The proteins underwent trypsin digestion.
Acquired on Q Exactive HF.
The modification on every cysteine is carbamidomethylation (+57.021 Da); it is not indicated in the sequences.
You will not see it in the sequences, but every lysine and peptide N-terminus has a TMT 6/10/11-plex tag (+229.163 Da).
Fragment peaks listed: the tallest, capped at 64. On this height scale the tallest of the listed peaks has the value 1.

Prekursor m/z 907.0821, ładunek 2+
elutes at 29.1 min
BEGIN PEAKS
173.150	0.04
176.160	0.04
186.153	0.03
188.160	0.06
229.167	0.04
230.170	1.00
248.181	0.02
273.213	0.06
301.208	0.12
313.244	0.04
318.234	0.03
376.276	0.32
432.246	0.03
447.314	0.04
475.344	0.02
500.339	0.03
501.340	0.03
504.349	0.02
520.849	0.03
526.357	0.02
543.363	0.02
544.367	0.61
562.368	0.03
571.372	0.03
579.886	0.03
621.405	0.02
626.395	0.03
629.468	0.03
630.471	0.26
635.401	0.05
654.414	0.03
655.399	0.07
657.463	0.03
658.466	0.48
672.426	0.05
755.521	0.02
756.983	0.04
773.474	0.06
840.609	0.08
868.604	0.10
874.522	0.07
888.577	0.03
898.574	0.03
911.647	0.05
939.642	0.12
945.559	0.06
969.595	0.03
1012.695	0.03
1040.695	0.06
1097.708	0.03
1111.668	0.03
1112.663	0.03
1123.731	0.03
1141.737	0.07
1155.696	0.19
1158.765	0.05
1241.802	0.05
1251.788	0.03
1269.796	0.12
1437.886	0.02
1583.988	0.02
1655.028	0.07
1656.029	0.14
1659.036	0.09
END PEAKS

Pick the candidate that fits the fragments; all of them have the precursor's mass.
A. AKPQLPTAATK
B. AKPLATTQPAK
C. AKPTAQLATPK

B, which is AKPLATTQPAK. Matched b and y fragment ions: 7 for A, 21 for B and 7 for C.

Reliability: 99%
Peak identities: y1 +K 376.28 | y2 +A 447.31 | y3 +P 544.37 | y4 +Q 672.43 | y5 +T 773.47 | y6 +T 874.52 | y7 +A 945.56 | y9 +PL 1155.70 | y10^2 +K 756.98 | b1 +A 301.21 | b2 +K 658.47 | b3 +P 755.52 | b4 +L 868.60 | b5 +A 939.64 | b6 +T 1040.70 | b6^2 520.85 | b7 +T 1141.74 | b7^2 571.37 | b8 +Q 1269.80 | b8^2 635.40 | b10 +PA 1437.89 | y3-H2O 526.36 | y4-H2O 654.41 | y4-NH3 655.40 | b7-H2O 1123.73 | b7-H2O^2 562.37 | b8-H2O 1251.79 | b8-H2O^2 626.40 | a1 273.21 | a2 630.47 | a4 840.61 | a5 911.65 | a6 1012.70 | a8 1241.80 | precursor-NH3^2 898.57 | tag ion 230.17